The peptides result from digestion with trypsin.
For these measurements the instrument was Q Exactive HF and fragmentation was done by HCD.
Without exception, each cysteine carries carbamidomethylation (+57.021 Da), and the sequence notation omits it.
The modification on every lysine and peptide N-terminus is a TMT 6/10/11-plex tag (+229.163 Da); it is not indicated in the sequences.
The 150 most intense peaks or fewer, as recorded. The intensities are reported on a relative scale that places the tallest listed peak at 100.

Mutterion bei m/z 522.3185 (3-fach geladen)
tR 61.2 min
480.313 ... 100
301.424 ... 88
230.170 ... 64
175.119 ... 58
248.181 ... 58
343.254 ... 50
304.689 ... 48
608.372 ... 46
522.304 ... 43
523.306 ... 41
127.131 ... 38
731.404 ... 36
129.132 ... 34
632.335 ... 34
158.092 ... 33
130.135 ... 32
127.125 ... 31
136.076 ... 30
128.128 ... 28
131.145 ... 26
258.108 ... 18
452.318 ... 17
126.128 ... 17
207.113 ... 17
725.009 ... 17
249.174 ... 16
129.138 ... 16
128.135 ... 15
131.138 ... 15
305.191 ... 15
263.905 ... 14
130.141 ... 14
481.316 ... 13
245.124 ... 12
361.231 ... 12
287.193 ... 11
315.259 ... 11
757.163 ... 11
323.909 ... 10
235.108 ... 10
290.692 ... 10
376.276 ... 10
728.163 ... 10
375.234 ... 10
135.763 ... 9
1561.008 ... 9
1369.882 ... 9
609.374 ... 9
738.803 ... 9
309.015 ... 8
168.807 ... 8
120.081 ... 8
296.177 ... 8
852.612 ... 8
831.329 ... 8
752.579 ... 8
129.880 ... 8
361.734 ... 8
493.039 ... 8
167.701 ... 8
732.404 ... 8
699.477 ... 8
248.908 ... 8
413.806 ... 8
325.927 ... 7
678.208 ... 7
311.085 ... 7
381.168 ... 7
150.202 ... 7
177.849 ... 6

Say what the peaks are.
175.12 y1, 375.23 y3, 632.34 y6, 731.40 y7, 343.25 b1, 480.31 b2, 608.37 b3, 304.69 b3++, 361.23 b4++, 158.09 y1-NH3, 245.12 y2-NH3, 296.18 b3-NH3++, 315.26 a1, 452.32 a2, 258.11 internal GAE, 230.17 cleaved tag, 126.13 reporter, 127.13 reporter, 127.13 reporter, 128.13 reporter, 128.14 reporter, 129.13 reporter, 129.14 reporter, 130.14 reporter, 130.14 reporter, 131.14 reporter, 131.15 reporter, 305.19 b3++ isotope, 361.73 b4++ isotope, 481.32 b2 isotope, 609.37 b3 isotope, 732.40 y7 isotope

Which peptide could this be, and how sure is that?
LHQLLVGAELSR (99%)